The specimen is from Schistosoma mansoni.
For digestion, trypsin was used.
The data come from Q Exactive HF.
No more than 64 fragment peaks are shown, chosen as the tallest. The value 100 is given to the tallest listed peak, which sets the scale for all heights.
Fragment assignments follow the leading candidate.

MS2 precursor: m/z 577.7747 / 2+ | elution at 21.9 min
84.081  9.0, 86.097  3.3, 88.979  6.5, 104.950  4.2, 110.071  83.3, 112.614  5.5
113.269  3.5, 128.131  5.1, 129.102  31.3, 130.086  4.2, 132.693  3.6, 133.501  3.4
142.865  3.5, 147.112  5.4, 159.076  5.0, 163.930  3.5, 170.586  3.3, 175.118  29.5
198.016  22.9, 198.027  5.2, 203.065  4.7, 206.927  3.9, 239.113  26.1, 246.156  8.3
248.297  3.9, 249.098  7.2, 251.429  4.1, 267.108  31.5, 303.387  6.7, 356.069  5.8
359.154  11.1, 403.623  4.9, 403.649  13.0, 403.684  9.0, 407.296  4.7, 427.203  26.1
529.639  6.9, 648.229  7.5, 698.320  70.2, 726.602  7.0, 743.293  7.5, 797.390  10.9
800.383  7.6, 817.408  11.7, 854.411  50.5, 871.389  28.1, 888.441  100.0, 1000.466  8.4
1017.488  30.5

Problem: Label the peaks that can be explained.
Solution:
- 175.118: y1 +R
- 246.156: y2 +A
- 817.408: y7
- 888.441: y8 +A
- 1017.488: y9 +E
- 267.108: b2 +HE
- 800.383: y7-NH3
- 1000.466: y9-NH3
- 249.098: b2-H2O
- 239.113: a2
- 86.097: imm(L/I)
- 110.071: imm(H)

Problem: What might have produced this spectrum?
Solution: HEAELEAEAR - 99%
Probably co-isolated: SDVGVGVDHDR/2 at m/z 578.27, with b2 203.065, b4 359.154, y3 427.203, y6 698.320, y7 797.390, y8 854.411